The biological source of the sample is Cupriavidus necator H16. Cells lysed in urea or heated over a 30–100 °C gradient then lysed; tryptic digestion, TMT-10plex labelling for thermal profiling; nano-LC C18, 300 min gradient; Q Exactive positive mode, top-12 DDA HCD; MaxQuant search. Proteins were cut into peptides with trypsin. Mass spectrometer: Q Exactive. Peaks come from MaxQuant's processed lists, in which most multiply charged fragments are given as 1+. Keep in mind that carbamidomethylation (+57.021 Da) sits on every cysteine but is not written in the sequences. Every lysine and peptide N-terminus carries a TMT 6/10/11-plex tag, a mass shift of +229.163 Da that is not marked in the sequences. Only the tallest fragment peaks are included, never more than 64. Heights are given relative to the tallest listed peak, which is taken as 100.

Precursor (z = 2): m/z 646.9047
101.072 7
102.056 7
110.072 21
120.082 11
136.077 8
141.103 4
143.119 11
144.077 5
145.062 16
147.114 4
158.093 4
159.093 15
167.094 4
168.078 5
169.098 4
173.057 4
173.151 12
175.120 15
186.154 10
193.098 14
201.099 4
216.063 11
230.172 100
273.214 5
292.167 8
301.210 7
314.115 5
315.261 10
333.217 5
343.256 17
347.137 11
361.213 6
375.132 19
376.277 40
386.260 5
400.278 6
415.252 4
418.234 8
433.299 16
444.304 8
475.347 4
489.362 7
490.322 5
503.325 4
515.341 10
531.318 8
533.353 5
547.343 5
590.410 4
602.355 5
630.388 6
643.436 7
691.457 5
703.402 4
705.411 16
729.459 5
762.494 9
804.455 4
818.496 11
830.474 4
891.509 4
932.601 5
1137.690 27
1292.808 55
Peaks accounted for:
  376.28 y1
  489.36 y2
  590.41 y3
  691.46 y4
  762.49 y5
  932.60 y7
  361.21 b1
  418.23 b2
  531.32 b3
  602.36 b4
  703.40 b5
  804.46 b6
  333.22 a1
  503.33 a3
  1292.81 p
  230.17 tag ion
Suggested sequence: MGIATTIK
Reliability: firm, 99%
Calculated mass: 1291.7939 Da
Matched intensity: 39%
Backbone bonds with an ion: 7 of 7
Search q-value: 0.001
From protein: DNA-directed RNA polymerase subunit beta' (rpoC, Q0K607)
Organism: Cupriavidus necator
Neutral mass: 1291.795 Da
Peptide ends: one end was not made by the enzyme